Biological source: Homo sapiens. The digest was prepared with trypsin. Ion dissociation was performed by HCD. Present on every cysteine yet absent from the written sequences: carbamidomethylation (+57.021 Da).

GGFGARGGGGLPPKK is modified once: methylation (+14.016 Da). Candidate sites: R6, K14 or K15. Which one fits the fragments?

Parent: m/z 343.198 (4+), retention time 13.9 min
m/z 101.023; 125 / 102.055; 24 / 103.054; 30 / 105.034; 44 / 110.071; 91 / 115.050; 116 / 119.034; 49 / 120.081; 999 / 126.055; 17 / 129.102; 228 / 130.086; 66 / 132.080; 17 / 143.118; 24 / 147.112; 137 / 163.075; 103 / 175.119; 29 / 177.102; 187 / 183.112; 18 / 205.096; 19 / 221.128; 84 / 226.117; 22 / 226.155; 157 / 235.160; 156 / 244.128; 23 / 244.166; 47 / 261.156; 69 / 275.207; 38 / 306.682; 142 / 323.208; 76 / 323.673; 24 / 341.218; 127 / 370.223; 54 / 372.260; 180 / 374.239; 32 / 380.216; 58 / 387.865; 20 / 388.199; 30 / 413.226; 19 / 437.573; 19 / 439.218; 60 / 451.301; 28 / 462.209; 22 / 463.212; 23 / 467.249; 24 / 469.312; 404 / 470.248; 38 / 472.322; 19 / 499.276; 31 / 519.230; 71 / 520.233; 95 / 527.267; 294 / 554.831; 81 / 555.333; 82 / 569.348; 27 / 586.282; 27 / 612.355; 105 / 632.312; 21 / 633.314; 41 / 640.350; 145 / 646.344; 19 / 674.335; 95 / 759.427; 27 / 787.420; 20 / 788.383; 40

The peptide is GGFGAR[+14.0157]GGGGLPPKK; the site is R6. What is seen for y4^2+ at 235.160, y3 at 372.260 and y4 at 469.312 fits R6 and does not fit K14. The fragment evidence, y4^2+ at 235.160, y3 at 372.260 and y4 at 469.312, agrees with R6 but not with K15.

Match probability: 0.99
Assigned peaks: 115.050 b2; 120.081 F immonium; 129.102 y1-H2O; 130.086 y1-NH3; 147.112 y1; 177.102 internal GF-CO; 205.096 internal GF; 226.155 internal PK; 235.160 y4^2+; 275.207 y2; 323.208 internal PPK; 370.223 y12^3+; 372.260 y3; 451.301 y4-H2O; 469.312 y4; 554.831 y12^2+; 555.333 y12^2+ isotope; 646.344 a8; 674.335 b8; 788.383 b10